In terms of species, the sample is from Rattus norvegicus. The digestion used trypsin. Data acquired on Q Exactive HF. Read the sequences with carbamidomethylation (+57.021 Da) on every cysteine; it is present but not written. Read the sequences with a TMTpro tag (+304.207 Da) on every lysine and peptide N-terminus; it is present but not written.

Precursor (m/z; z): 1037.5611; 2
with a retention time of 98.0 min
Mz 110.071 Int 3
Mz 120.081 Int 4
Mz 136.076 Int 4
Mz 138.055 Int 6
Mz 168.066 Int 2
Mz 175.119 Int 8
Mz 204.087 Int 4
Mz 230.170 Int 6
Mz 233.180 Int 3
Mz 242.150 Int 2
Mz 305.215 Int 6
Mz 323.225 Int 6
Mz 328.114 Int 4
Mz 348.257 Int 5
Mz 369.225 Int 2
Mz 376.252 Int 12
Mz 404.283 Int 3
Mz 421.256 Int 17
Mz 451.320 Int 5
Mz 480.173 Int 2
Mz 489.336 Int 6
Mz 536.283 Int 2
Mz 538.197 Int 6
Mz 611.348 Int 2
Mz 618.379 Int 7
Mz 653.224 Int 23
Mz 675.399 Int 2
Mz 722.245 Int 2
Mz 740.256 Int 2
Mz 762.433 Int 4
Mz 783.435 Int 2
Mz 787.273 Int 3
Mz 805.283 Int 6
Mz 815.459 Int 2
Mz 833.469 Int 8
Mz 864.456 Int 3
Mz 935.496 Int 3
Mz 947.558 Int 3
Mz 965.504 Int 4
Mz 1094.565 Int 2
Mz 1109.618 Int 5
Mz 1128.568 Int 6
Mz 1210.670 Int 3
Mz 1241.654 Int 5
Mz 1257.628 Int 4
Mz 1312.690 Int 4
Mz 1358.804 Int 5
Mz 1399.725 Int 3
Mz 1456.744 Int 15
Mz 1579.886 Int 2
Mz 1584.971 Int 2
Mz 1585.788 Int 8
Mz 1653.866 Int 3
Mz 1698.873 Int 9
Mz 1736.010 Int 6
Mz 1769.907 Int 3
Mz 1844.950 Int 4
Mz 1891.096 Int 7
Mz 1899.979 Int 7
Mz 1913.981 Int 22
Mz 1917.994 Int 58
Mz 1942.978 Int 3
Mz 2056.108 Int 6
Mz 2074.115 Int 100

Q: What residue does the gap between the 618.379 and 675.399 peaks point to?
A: Between the peaks lies a gap of 57.020, matching glycine (G), for which the residue mass is 57.021.

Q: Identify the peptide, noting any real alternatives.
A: ALEGSALYTGSALDFVR
Confidence in the match: 99%

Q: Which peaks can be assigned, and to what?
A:
  175.12 y1
  421.26 y3
  536.28 y4
  864.46 y8
  965.50 y9
  1128.57 y10
  1241.65 y11
  1312.69 y12
  1399.73 y13
  1456.74 y14
  1585.79 y15
  1698.87 y16
  376.25 b1
  489.34 b2
  618.38 b3
  675.40 b4
  762.43 b5
  833.47 b6
  1109.62 b8
  1210.67 b9
  1653.87 b14
  815.46 b6-18
  348.26 a1
  2074.12 p
  120.08 imm. F
  136.08 imm. Y
  305.22 whole tag

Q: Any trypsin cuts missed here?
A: Missed cleavages: none.

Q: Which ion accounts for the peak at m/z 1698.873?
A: For m/z 1698.873, the assignment is y16: the last 16 residues (LEGSALYTGSALDFVR), charge 1+.